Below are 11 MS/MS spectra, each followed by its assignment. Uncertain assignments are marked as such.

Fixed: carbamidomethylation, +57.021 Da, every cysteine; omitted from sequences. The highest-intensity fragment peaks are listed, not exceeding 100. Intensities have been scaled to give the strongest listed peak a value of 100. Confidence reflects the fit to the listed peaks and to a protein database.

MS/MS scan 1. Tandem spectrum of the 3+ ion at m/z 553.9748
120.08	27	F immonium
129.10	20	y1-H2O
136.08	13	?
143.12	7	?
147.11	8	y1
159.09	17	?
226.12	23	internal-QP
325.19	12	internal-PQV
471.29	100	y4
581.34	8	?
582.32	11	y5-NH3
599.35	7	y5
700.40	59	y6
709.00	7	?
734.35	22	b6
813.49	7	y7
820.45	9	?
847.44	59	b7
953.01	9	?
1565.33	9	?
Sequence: [Gln->pyro-Glu]-QAFKEFLITQPQVK 90%
Intensity explained: 82%
Order not shown by the fragments: Q1-F6, P11-V13

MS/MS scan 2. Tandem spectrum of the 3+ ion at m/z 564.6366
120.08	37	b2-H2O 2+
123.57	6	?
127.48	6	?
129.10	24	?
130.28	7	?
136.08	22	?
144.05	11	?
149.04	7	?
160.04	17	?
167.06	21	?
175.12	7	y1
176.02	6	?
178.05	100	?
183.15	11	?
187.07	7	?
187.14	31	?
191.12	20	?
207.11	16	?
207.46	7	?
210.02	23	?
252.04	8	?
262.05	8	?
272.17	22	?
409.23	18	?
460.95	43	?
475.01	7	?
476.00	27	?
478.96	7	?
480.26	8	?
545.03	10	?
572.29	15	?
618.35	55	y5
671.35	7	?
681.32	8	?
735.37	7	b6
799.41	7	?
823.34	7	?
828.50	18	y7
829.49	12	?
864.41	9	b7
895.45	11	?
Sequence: KQTFTEEPITQTIR 90%
Intensity explained: 19%
Order not shown by the fragments: K1-E6, P8-I9, T10-I13

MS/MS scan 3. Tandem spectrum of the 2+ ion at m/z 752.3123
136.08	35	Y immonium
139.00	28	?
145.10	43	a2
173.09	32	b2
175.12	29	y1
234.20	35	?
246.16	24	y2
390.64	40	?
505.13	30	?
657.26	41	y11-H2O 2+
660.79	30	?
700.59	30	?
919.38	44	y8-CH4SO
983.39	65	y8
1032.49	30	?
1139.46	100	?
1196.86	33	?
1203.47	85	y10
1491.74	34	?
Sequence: TAQGYSDDSM[Oxidation]WAR 90%
Intensity explained: 50%
Order not shown by the fragments: T1-A2, G4-Y5, S6-W11

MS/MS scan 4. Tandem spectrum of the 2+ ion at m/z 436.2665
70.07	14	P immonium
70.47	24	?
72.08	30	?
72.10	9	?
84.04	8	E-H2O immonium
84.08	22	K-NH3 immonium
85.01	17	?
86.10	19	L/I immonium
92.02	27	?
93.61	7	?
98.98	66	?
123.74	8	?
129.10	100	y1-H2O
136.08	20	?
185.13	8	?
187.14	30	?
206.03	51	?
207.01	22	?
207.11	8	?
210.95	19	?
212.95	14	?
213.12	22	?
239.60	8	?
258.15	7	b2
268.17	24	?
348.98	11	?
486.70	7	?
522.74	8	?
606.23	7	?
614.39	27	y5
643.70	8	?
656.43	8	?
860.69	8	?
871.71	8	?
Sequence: EKKELPK 60%

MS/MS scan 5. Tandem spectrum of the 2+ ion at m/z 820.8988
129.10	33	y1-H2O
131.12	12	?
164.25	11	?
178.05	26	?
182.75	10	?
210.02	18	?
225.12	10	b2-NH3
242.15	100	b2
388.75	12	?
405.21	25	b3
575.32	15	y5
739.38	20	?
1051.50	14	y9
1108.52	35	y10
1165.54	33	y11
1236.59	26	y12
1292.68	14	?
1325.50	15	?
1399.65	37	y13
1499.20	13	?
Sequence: IQYAGGPTYDQNSVK 90%
Intensity explained: 68%
Order not shown by the fragments: I1-Q2, P7-D10, Q11-K15

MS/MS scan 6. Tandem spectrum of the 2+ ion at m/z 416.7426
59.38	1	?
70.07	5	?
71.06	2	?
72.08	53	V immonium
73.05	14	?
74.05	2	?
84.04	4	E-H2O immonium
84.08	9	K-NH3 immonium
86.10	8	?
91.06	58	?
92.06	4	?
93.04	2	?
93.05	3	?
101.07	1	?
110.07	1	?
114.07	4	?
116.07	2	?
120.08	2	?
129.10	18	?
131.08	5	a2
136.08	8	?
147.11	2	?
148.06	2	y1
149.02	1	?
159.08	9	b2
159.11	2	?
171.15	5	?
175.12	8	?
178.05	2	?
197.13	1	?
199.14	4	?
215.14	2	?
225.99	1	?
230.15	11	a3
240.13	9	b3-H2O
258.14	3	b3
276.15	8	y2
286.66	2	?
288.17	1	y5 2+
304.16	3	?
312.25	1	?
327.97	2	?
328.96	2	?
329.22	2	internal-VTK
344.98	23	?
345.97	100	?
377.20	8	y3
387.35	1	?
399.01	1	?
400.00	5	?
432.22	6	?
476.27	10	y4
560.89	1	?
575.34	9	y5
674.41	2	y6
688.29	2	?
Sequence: ASVVVTKE 99%
Intensity explained: 32%
Order not shown by the fragments: A1-S2

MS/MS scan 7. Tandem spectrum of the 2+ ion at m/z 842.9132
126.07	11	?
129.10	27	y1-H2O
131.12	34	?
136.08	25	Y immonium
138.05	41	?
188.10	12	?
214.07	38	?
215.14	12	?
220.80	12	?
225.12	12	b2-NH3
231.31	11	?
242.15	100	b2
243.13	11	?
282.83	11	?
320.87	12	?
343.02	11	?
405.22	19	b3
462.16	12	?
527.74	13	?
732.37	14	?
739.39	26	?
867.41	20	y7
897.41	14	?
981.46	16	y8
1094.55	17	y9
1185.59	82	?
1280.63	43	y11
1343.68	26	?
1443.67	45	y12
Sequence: LQYADLNDLNYNTK 90%
Intensity explained: 45%
Order not shown by the fragments: L1-Q2, A4-D5, D8-K14

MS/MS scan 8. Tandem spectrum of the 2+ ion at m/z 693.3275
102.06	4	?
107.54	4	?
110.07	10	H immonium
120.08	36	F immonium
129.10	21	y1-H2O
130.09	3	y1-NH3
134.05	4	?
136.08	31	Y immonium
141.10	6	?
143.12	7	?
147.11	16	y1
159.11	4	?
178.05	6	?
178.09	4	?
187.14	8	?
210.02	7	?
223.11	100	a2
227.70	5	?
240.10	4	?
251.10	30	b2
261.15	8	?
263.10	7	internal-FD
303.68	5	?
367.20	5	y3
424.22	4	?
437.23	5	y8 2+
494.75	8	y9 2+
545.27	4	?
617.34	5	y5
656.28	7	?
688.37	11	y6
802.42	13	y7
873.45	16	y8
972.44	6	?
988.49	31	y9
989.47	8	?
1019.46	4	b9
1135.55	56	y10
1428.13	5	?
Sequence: SYFDANAHLGYK 99%
Intensity explained: 79%
Order not shown by the fragments: S1-Y2, H8-L9, G10-Y11

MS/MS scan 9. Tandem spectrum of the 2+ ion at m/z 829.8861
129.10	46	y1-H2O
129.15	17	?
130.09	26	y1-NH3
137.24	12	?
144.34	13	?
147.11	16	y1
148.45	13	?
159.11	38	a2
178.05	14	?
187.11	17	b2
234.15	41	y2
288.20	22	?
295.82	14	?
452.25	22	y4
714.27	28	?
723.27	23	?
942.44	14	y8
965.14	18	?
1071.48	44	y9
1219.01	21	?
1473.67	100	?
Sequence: SVTGDKENNFDAFSK 90%
Intensity explained: 47%
Order not shown by the fragments: S1-V2, T3-K6, N8-D11, A12-F13

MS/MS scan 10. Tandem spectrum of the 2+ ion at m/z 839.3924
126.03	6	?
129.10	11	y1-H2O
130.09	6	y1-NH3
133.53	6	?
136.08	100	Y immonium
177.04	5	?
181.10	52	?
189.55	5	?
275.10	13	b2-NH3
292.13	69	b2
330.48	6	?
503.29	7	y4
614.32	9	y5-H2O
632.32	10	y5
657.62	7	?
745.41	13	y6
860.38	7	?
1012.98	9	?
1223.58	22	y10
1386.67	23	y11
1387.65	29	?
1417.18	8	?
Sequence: YQYSNNYLENLEK 90%
Intensity explained: 67%
Order not shown by the fragments: Y1-Q2, S4-Y7, N10-K13

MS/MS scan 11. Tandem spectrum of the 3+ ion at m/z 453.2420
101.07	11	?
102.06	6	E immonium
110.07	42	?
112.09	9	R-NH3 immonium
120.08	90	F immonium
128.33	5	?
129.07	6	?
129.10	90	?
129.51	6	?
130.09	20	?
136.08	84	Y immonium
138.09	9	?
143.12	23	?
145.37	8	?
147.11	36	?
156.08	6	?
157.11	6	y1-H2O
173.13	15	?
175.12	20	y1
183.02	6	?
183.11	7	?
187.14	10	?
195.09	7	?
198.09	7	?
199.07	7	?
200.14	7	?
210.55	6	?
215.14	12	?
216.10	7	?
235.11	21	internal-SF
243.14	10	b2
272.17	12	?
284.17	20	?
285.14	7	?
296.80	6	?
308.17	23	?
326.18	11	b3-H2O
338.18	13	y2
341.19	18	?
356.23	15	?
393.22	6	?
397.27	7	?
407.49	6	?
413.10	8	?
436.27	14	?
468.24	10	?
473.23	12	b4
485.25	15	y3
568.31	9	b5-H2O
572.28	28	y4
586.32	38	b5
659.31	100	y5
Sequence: NKTEILSSFYR 99%
Intensity explained: 48%
Order not shown by the fragments: N1-K2, T3-E4

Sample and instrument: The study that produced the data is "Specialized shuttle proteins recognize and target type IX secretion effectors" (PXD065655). Source organism: Flavobacterium johnsoniae. Protease: trypsin. The measurements were made on Q Exactive Plus. Charge deconvolution was applied to those fragments whose charge was readable.